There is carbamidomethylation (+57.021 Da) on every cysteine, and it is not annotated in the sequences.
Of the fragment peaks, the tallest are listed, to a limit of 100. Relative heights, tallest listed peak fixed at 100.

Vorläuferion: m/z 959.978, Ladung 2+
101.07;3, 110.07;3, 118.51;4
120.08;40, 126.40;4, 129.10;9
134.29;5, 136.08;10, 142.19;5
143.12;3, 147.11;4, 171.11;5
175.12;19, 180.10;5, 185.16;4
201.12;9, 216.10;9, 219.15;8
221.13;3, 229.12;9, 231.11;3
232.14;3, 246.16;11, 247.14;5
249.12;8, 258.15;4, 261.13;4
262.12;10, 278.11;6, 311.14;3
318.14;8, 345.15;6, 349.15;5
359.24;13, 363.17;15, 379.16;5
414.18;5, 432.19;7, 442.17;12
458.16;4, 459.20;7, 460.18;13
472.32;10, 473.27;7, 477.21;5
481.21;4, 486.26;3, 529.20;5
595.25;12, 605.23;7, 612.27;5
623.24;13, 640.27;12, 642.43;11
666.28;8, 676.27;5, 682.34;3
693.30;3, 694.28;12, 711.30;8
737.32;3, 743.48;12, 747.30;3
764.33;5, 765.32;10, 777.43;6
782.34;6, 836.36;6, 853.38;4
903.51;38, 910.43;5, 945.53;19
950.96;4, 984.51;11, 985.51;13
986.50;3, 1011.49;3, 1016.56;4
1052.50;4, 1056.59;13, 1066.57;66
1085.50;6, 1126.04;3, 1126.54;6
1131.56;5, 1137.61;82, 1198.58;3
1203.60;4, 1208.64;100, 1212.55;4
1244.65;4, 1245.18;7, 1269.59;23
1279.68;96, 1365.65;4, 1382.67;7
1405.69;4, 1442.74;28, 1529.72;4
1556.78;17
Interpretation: GGFTNYAAAYCTGLLLAR
Assignment confidence: 0.99
Bond coverage: 14 of 17 | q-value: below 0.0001 | Stretches of unproven order: G1-F3, G13-L14
Assigned peaks: 120.08 imm F | 136.08 imm Y | 143.12 int(GL-CO) | 171.11 int(GL) | 175.12 y1 | 216.10 int(TN) | 221.13 int(FT-CO) | 231.11 int(FT-H2O) | 246.16 y2 | 249.12 int(FT) | 262.12 b3 | 278.11 int(NY) | 345.15 b4-H2O | 349.15 int(NYA) | 359.24 y3 | 363.17 b4 | 379.16 int(TNY) | 432.19 int(CTGL) | 459.20 b5-H2O | 460.18 b5-NH3 | 472.32 y4 | 477.21 b5 | 612.27 a6 | 623.24 b6-NH3 | 640.27 b6 | 642.43 y6 | 693.30 b7-H2O | 694.28 b7-NH3 | 711.30 b7 | 743.48 y7 | 764.33 b8-H2O | 765.32 b8-NH3 | 782.34 b8 | 836.36 b9-NH3 | 853.38 b9 | 903.51 y8 | 950.96 parent-H2O²⁺ | 1066.57 y9 | 1137.61 y10 | 1208.64 y11 | 1279.68 y12 | 1442.74 y13 | 1556.78 y14

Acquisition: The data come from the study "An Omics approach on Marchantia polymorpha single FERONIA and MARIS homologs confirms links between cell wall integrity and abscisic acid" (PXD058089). Sample organism: Marchantia polymorpha. Recorded for this sample: run type: fraction series; material: thallus with rhizoids; pooled conditions: Tak-1, Tak-2, Mpfer-1, Mpmri-1; extract: strong cation exchange fractionation; fraction: SCX fraction 8. Peptides were generated by digestion with trypsin. Instrument: Q Exactive Plus (fragmentation by HCD).